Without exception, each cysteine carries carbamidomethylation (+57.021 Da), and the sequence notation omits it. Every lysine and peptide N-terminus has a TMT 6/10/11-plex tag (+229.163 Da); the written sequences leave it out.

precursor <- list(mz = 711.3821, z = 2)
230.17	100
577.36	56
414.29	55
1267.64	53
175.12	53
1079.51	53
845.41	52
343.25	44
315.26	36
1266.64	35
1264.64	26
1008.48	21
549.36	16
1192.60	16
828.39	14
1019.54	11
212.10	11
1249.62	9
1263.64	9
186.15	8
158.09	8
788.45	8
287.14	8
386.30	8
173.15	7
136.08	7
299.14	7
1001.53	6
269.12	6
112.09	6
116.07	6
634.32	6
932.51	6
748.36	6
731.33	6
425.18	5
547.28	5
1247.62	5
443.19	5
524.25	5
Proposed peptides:
* IAYPNSGSVER, probability 99%
Monoisotopic mass: 1420.7513 Da | Share of listed intensity explained: 76%
Peak annotations: 112.09 [immonium R-NH3] | 136.08 [immonium Y] | 158.09 [y1-NH3] | 175.12 [y1] | 212.10 [int PN] | 230.17 [tag ion] | 287.14 [y2-NH3] | 299.14 [int PNS] | 315.26 [a1] | 343.25 [b1] | 386.30 [a2] | 414.29 [b2] | 443.19 [int PNSGS] | 547.28 [y5] | 549.36 [a3] | 577.36 [b3] | 634.32 [y6] | 731.33 [y7-NH3] | 748.36 [y7] | 788.45 [b5] | 828.39 [y8-NH3] | 845.41 [y8] | 932.51 [b7] | 1001.53 [b8-H2O] | 1008.48 [y9] | 1019.54 [b8] | 1079.51 [y10]

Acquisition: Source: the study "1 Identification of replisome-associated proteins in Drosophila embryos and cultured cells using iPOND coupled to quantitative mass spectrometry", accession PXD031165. The specimen is from Drosophila melanogaster. Conditions of this sample: extract: iPOND streptavidin pull-down of EdU-labelled nascent chromatin; multiplexed conditions: EdU pulse and thymidine chase replicates. Enzymatic digestion was performed using trypsin. Fragmentation: HCD.